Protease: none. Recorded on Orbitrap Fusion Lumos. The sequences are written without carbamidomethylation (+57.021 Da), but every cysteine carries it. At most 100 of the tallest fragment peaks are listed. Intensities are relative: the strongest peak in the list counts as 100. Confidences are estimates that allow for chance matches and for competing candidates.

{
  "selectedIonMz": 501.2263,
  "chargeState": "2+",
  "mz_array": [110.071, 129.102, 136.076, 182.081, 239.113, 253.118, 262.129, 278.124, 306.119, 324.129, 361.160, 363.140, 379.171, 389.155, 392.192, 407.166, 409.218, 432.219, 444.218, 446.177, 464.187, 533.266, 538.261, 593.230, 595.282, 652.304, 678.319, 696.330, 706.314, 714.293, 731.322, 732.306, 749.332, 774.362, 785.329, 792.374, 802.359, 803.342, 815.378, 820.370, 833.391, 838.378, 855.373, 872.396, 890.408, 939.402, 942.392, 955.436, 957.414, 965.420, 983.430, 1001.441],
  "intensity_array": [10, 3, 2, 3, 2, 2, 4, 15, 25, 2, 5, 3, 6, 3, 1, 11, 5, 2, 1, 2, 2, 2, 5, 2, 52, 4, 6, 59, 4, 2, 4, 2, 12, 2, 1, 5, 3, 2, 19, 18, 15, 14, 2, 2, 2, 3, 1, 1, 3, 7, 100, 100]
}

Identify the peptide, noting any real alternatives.
(pyro)-QGHTGERAY 99%

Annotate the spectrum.
ion	m/z
y1+	182.081
y2+	253.118
y3+	409.218
y4+	538.261
y5+	595.282
y6+	696.330
y7+	833.391
y8+	890.408
b3+	306.119
b4+	407.166
b5+	464.187
b6+	593.230
b7+	749.332
b8+	820.370
y3-NH3+	392.192
y6-H2O+	678.319
y7-H2O+	815.378
y8-H2O+	872.396
b4-H2O+	389.155
b5-H2O+	446.177
b7-H2O+	731.322
b7-NH3+	732.306
b8-H2O+	802.359
b8-NH3+	803.342
a3+	278.124
a4+	379.171
a8+	792.374
parent+	1001.441
int. HT	239.113
int. TGER	444.218
immonium H	110.071
immonium Y	136.076

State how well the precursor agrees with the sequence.
Calc. m/z 501.2254, error +1.8 ppm.

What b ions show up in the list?
b3, b4, b5, b6, b7 and b8.

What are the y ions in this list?
y1, y2, y3, y4, y5, y6, y7 and y8.

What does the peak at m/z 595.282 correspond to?
The signal at m/z 595.282 is annotated y5+: the last 5 residues (GERAY), charge 1+.